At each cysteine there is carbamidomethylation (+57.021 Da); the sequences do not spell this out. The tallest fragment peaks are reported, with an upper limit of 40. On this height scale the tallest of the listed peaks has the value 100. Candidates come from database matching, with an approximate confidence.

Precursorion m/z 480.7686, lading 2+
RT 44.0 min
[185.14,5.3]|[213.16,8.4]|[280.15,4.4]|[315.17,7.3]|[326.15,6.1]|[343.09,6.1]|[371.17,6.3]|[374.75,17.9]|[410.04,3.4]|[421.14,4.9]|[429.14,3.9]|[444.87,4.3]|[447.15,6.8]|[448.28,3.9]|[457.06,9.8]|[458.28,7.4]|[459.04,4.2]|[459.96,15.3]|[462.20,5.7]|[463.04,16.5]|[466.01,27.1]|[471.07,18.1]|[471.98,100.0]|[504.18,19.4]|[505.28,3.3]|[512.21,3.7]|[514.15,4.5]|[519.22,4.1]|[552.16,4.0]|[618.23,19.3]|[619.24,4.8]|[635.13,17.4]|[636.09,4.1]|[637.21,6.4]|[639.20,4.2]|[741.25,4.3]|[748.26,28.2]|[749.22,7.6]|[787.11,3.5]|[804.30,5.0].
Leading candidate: LVIMGGSAGR - probable, 90%
Calculated monoisotopic mass: 959.5222 Da; Error: +0.4 ppm; Share of listed intensity explained: 60%; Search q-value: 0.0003; Organism: Escherichia coli; Observed mass: 959.523 Da
Peak labels:
185.14  a2
213.16  b2
326.15  b3
374.75  y8 2+
447.15  y5
457.06  b4
471.98  parent-H2O 2+
504.18  y6
505.28  y6 isotope
514.15  b5
618.23  y7-NH3
619.24  y7-NH3 isotope
635.13  y7
636.09  y7 isotope
748.26  y8
749.22  y8 isotope

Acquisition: Material from Escherichia coli was analysed. Recorded for this sample: method: C18 nanoLC, Orbitrap Fusion Lumos, positive mode, DDA CID. Proteolytic enzyme: trypsin. Peptides were fragmented with CID. Fragment masses are of low resolution, good to about 0.5 m/z.